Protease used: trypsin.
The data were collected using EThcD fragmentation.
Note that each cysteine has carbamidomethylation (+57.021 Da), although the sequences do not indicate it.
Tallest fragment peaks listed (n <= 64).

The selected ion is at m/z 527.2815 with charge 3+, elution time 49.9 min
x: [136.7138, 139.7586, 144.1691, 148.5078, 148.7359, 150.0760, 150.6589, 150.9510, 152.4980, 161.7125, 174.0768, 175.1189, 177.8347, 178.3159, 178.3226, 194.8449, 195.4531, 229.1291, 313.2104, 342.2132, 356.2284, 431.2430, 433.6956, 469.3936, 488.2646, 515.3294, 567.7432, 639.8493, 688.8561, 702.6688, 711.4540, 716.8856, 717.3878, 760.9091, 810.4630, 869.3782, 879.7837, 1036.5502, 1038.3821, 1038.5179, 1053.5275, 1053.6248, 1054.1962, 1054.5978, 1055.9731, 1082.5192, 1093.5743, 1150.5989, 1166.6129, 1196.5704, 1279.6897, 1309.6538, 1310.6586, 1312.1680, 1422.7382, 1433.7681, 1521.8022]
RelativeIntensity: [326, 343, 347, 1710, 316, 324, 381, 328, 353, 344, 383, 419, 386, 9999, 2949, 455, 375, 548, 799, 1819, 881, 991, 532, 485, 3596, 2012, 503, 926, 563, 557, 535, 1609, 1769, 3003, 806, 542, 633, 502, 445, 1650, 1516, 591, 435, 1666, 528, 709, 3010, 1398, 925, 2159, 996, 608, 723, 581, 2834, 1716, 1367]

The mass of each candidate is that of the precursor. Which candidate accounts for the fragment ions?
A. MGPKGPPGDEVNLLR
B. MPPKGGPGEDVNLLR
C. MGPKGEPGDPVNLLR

C fits best. Matched b, y, c and z ions: 13 for A, 8 for B and 17 for C.

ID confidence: 0.99
Fragment assignments:
- 175.1189: y1
- 356.2284: y6²⁺
- 431.2430: c4
- 488.2646: c5
- 515.3294: y4
- 639.8493: z12²⁺
- 711.4540: y6
- 716.8856: z14²⁺
- 717.3878: z14²⁺ 13C
- 810.4630: z7
- 869.3782: b9
- 1082.5192: c11
- 1093.5743: z10
- 1150.5989: z11
- 1166.6129: y11
- 1196.5704: c12
- 1279.6897: z12+H
- 1309.6538: c13
- 1310.6586: c13 13C
- 1422.7382: c14
- 1433.7681: z14+H